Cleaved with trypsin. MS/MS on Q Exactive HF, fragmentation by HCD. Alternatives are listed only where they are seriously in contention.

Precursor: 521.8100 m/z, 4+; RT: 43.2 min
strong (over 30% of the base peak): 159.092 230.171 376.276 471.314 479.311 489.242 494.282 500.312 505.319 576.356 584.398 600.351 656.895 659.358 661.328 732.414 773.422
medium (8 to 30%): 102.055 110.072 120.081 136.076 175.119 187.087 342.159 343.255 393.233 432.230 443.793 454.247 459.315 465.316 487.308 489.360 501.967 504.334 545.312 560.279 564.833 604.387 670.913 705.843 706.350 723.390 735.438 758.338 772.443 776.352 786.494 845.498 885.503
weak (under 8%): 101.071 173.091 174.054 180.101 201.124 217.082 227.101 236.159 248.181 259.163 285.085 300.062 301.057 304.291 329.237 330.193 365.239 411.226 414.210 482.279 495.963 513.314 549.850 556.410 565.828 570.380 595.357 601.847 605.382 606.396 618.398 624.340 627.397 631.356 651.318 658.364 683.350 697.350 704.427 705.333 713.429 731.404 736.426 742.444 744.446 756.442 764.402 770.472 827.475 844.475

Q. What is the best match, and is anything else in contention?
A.
1) (tmt)-DSINILAEGRPALEK(tmt) (near certain)

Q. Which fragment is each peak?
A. y9++ at 600.351, b4 at 659.358, y1 at 376.276, y2 at 505.319, y10++ at 656.895, cleaved tag at 230.171, y7++ at 500.312, b5 at 772.443, y8++ at 564.833, b3 at 545.312, b2 at 432.230, y5 at 786.494, imm E at 102.055, y2-H2O at 487.308, a5 at 744.446, internal AEGR at 414.210, y11-H2O++ at 704.427, internal PALE at 411.226, y11++ at 713.429, y3 at 618.398